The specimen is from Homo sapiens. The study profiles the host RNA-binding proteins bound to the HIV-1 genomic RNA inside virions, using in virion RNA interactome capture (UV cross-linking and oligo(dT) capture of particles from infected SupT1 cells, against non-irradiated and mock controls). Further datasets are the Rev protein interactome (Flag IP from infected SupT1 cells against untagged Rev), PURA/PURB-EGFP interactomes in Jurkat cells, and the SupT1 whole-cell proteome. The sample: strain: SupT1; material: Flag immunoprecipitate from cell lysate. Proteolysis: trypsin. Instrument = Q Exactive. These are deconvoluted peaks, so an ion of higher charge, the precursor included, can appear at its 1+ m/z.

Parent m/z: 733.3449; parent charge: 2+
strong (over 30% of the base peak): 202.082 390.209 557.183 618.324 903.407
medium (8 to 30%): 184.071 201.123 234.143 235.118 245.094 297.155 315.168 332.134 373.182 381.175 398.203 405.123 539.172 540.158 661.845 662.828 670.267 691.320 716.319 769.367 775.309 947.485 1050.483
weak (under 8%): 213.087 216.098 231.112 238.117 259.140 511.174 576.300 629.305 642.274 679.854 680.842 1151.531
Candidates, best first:
  NSLTFPDDNDISK [0.99]
Modified residues: none
Elemental formula: C62H96N16O25
Calculated monoisotopic mass: 1464.6733 Da
Explained intensity: 48%
Source protein: Rho-associated protein kinase 1 (ROCK1, Q13464)
Residues: 295-307
Order not fixed by the main ion series: N1-S2, P6-D7, N9-I11, S12-K13
Labelled peaks: 903.407 y8, 557.183 PDDND internal, 202.082 b2, 315.168 b3, 398.203 b4-18, 234.143 y2, 1050.483 y9, 297.155 b3-18, 691.320 y6, 184.071 b2-18, 670.267 PDDNDI internal, 1151.531 y10, 576.300 y5